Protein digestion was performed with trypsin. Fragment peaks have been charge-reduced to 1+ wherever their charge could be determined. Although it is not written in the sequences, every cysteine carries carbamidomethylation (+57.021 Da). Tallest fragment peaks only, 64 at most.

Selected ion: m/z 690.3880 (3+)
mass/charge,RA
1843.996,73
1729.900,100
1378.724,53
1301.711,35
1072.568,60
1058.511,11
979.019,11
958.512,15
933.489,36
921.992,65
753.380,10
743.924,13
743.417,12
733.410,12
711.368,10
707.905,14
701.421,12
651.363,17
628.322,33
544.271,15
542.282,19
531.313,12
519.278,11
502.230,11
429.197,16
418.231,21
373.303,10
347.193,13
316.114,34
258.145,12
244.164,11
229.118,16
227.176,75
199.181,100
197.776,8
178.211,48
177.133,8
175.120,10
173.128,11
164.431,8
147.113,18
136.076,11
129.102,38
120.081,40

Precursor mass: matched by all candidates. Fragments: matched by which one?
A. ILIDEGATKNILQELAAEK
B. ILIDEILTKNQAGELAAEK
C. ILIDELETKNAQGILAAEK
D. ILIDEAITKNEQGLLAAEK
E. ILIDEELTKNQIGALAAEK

ILIDEAITKNEQGLLAAEK, option D.

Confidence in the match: 99%
Annotation:
mz,ion
129.102,y1-H2O
147.113,y1
199.181,a2
227.176,b2
229.118,int. ID
258.145,y2-H2O
316.114,int. DEA
347.193,y3
418.231,y4
429.197,int. IDEA
531.313,y5
651.363,y12++
701.421,y7
707.905,y13++
743.417,y14++
743.924,y14++ iso1
921.992,y17++
958.512,y9
1072.568,y10
1301.711,y12
1729.900,y16